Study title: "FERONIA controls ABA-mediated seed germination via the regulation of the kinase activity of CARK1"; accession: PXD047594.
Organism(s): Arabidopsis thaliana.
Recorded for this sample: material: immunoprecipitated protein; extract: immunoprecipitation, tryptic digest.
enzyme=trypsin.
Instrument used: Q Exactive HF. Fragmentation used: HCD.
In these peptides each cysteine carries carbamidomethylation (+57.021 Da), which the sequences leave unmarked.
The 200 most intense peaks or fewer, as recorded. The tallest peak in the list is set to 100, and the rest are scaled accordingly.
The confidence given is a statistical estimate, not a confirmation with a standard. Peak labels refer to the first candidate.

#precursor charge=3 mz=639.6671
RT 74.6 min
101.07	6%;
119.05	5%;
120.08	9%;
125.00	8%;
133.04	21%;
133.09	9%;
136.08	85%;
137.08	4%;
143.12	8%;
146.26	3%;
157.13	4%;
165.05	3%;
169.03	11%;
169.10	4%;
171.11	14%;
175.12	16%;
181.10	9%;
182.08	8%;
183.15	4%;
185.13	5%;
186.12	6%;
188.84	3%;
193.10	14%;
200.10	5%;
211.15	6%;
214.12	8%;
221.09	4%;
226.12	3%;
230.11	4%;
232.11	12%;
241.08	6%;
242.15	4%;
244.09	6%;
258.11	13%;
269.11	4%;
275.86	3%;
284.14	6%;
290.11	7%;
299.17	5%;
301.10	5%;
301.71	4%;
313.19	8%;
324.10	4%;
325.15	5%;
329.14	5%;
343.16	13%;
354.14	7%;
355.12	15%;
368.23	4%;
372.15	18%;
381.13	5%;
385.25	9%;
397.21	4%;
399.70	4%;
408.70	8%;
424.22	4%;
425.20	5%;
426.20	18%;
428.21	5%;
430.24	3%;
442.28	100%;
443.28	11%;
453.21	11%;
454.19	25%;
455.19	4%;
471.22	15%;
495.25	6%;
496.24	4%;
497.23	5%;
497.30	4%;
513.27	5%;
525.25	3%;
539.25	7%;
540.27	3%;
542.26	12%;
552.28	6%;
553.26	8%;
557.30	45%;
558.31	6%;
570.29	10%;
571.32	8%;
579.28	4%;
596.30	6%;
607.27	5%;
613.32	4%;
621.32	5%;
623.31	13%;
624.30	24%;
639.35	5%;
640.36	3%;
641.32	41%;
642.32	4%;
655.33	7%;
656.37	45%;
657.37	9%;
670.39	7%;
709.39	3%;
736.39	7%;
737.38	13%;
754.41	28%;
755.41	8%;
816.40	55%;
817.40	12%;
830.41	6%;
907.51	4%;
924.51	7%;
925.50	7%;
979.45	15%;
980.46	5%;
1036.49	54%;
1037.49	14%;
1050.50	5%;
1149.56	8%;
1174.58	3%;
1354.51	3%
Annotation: nothing assigned
Rank 1: unidentified